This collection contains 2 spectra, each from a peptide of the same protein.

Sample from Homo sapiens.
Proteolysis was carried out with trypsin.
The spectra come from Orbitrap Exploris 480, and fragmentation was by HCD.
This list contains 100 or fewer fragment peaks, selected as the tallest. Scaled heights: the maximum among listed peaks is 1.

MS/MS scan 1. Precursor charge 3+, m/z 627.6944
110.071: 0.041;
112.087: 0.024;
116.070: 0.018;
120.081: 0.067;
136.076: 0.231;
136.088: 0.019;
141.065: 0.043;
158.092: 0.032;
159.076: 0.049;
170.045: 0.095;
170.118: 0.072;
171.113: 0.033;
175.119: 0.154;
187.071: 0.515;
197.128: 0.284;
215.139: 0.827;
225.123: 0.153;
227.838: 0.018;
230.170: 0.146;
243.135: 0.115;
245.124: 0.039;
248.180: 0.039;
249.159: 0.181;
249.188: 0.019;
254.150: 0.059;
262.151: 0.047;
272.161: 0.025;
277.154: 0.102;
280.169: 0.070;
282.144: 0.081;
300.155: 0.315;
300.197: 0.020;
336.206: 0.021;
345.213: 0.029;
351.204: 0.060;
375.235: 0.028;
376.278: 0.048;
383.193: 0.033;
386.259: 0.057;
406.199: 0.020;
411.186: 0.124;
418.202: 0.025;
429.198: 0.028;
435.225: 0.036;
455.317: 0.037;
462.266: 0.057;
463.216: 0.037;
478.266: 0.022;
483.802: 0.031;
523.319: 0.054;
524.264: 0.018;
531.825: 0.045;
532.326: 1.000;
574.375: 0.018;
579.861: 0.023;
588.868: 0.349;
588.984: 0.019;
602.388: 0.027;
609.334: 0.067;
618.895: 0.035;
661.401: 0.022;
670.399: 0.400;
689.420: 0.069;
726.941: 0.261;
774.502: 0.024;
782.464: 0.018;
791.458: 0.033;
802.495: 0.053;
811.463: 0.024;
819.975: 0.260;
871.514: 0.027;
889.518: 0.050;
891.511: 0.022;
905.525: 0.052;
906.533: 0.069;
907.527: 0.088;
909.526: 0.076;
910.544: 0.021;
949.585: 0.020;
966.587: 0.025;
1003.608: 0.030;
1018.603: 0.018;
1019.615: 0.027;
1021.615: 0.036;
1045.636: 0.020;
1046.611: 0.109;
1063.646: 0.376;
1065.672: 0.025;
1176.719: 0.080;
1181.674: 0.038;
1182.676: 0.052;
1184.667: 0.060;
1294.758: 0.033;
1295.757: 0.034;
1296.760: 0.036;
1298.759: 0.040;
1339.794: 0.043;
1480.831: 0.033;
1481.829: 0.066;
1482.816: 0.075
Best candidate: EIGELYLPK(tmt)FSISR
How sure: high
Peaks accounted for: 112.087 imm. R-NH3 | 120.081 imm. F | 136.076 imm. Y | 158.092 y1-NH3+ | 159.076 GE-CO internal | 171.113 IG internal | 175.119 y1+ | 187.071 GE internal | 215.139 a2+ | 225.123 b2-H2O+ | 230.170 intact tag | 243.135 b2+ | 245.124 y2-NH3+ | 249.159 LY-CO internal | 262.151 y2+ | 272.161 a3+ | 277.154 LY internal | 282.144 b3-H2O+ | 300.155 b3+ | 375.235 y3+ | 406.199 ELY internal | 411.186 b4-H2O+ | 429.198 b4+ | 435.225 FSIS internal | 455.317 PK(tmt) internal | 462.266 y4+ | 463.216 GELY internal | 483.802 y6++ | 523.319 y7-H2O++ | 532.326 y7++ | 579.861 y8-H2O++ | 588.868 y8++ | 602.388 PK(tmt)F internal | 609.334 y5+ | 661.401 y9-H2O++ | 670.399 y9++ | 689.420 PK(tmt)FS internal | 726.941 y10++ | 782.464 y11-H2O++ | 791.458 y11++ | 811.463 y12-NH3++ | 819.975 y12++ | 966.587 y6+ | 1045.636 y7-H2O+ | 1046.611 y7-NH3+ | 1063.646 y7+ | 1176.719 y8+ | 1339.794 y9+

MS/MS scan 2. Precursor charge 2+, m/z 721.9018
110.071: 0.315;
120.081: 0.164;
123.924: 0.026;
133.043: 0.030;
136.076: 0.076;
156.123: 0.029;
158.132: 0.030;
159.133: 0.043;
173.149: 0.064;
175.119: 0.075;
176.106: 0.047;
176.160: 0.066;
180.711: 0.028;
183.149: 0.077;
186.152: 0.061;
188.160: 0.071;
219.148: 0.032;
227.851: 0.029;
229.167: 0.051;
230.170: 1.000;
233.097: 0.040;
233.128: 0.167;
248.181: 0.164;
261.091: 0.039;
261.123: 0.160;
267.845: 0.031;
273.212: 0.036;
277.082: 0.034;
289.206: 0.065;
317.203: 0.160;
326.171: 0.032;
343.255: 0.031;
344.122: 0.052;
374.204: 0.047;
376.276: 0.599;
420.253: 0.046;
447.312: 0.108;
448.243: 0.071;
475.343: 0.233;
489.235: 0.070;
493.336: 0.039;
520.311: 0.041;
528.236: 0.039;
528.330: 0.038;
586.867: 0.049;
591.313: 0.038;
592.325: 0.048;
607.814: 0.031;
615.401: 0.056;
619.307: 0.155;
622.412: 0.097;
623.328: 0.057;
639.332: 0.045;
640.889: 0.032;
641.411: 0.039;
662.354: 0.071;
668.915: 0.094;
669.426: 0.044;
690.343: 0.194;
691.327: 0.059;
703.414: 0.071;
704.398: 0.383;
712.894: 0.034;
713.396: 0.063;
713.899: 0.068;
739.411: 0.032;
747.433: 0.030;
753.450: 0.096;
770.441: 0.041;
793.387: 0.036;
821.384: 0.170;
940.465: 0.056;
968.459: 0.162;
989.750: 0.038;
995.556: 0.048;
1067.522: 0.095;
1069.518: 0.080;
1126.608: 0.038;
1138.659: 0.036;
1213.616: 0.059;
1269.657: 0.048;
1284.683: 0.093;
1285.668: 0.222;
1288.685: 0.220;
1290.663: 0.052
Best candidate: (tmt)-SMGNAMFVK(tmt)
How sure: high
Peaks accounted for: 120.081 imm. F | 230.170 intact tag | 289.206 a1+ | 317.203 b1+ | 376.276 y1+ | 420.253 a2+ | 448.243 b2+ | 475.343 y2+ | 591.313 a4+ | 619.307 b4+ | 622.412 y3+ | 662.354 a5+ | 690.343 b5+ | 712.894 parent-H2O++ | 753.450 y4+ | 793.387 a6+ | 821.384 b6+ | 940.465 a7+ | 968.459 b7+ | 995.556 y7+ | 1067.522 b8+

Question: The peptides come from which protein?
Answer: Alpha-1-antichymotrypsin (SERPINA3, P01011).

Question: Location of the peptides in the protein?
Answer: SMGNAMFVK (136-144), EIGELYLPKFSISR (307-320).

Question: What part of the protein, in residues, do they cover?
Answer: They cover 23 of 423 residues (5%).